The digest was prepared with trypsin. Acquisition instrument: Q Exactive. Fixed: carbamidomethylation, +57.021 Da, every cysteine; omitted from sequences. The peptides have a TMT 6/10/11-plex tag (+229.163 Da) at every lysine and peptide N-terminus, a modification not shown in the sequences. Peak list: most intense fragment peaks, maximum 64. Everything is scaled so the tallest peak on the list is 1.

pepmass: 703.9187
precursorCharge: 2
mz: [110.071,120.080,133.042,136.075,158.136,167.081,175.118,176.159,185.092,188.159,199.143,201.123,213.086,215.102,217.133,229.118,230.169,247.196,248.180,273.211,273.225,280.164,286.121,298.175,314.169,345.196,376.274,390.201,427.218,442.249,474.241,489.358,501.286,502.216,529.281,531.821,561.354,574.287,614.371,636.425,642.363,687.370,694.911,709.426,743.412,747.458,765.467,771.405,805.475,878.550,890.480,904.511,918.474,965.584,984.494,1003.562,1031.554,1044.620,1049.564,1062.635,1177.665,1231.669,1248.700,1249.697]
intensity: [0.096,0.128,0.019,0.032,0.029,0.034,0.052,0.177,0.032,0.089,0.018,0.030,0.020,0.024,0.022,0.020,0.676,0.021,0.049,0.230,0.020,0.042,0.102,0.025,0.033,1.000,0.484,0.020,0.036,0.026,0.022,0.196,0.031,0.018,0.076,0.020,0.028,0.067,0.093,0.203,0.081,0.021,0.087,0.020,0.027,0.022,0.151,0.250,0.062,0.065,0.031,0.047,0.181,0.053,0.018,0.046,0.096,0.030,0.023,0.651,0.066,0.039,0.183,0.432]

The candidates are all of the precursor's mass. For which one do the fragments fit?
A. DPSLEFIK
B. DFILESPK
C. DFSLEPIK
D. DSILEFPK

A: DPSLEFIK.

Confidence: 99%
Fragment matches:
  120.08 immonium F
  167.08 internal PS-H2O
  185.09 internal PS
  201.12 internal SL
  230.17 intact tag
  280.16 internal PSL-H2O
  298.18 internal PSL
  345.20 b1
  376.27 y1
  390.20 internal LEF
  427.22 internal PSLE
  442.25 b2
  489.36 y2
  501.29 a3
  529.28 b3
  531.82 y7++
  574.29 internal PSLEF
  614.37 a4
  636.43 y3
  642.36 b4
  687.37 internal PSLEFI
  694.91 parent-H2O++
  743.41 a5
  747.46 y4-H2O
  765.47 y4
  771.41 b5
  878.55 y5
  890.48 a6
  918.47 b6
  965.58 y6
  1003.56 a7
  1031.55 b7
  1044.62 y7-H2O
  1062.64 y7